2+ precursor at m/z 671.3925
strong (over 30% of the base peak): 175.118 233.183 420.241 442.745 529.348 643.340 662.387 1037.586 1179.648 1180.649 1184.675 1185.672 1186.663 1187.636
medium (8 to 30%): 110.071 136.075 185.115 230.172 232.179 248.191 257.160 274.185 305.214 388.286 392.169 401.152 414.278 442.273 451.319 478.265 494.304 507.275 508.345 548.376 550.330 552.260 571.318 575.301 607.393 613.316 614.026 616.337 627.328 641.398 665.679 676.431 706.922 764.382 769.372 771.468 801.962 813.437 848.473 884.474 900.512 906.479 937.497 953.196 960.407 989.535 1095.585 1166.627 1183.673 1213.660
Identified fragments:
175.12: y1
274.19: y2
529.35: y5
771.47: y7
900.51: y8
442.27: b1
571.32: b2
813.44: b4
884.47: b5
442.75: b5²⁺
478.27: b6²⁺
257.16: y2-NH3
937.50: b6-H2O
414.28: a1
662.39: precursor-H2O²⁺
110.07: imm H
305.21: whole tag
Sequence: (+304.21)-HEIEAAIVR 99%
PTMs: a TMTpro tag on the N-terminus
Calculated mass: 1340.7737 Da
Explained intensity: 25%
Backbone bonds with an ion: 7 of 8
Precursor neutral mass: 1340.770 Da
Order taken from the database: I3-E4

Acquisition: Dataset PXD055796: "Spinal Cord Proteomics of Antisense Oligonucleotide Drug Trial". The sample was obtained from Homo sapiens. Sample conditions: run type: fraction series; material: spinal cord tissue; extract: high-pH reversed-phase peptide fraction; fraction: 60. Digestion enzyme: trypsin. Mass spectrometer Orbitrap Astral, fragmentation HCD.